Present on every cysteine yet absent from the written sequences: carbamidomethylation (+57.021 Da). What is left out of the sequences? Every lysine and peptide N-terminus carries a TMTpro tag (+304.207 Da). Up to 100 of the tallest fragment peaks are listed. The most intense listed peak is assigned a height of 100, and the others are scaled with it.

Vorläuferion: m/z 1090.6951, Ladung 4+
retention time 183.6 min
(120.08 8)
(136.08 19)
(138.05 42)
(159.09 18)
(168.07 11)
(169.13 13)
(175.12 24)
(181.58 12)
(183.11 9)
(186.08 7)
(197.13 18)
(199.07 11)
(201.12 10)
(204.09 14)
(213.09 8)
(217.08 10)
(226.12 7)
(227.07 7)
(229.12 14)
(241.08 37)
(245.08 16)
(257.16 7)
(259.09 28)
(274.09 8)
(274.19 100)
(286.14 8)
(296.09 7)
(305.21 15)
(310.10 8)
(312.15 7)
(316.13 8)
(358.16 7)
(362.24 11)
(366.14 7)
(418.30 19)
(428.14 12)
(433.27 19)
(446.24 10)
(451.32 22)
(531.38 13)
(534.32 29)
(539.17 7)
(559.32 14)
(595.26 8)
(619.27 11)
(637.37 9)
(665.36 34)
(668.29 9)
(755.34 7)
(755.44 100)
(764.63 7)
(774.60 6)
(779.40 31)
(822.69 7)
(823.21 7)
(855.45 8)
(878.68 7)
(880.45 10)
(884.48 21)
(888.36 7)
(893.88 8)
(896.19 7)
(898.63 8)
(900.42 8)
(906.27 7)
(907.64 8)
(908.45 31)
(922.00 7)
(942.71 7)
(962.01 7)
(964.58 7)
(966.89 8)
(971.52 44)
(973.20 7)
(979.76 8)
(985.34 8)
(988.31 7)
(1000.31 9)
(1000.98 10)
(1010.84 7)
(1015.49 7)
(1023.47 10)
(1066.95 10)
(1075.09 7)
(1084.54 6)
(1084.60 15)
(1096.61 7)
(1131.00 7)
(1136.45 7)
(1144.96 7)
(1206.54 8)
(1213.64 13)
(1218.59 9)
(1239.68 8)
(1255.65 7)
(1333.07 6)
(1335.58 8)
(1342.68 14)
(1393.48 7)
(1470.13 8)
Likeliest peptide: GATMNEDS(ph)NEEEEES(ph)ENDWEEVEELSEPVLGDVR
Match confidence: 99%
Mods: phosphorylation on S8 and phosphorylation on S15; Elemental formula: C166[13C]7H266N42[15N]2O81P2S; Calculated monoisotopic mass: 4358.7419 Da; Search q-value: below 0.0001; Protein: DNA repair protein complementing XP-C cells (XPC, Q01831); Location: 115-148; Taxon: Homo sapiens; Precursor neutral mass: 4358.751 Da
Peak labels:
- y2, 274.19
- y7, 755.44
- y9, 971.52
- internal EE-H2O, 241.08
- b4, 665.36
- b5, 779.40
- b6, 908.45
- b3, 534.32
- internal EE, 259.09
- y1, 175.12
- y8, 884.48
- b2, 433.27
- imm(W), 159.09
- internal PV, 197.13
- internal ED, 245.08
- y10, 1084.60
- intact tag, 305.21
- internal EV, 229.12
- y5, 559.32
- y12, 1342.68
- y11, 1213.64
- internal PV-CO, 169.13
- internal SE-H2O, 199.07
- b1, 362.24
- y17++, 1000.98
- y4, 446.24
- a6, 880.45
- internal SE, 217.08
- b7, 1023.47
- internal LS, 201.12
- internal LS-H2O, 183.11
- a4, 637.37
- internal LGD, 286.14
- internal WE, 316.13
- b9-H3PO4, 1206.54
- b10-H3PO4, 1335.58
- internal ED-H2O, 227.07
- y2-NH3, 257.16
- internal EEV, 358.16

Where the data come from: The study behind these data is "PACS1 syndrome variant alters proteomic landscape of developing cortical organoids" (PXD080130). Sample species: Homo sapiens. Protease: trypsin. Peptides were fragmented with HCD and the spectra were recorded on Orbitrap Fusion Lumos.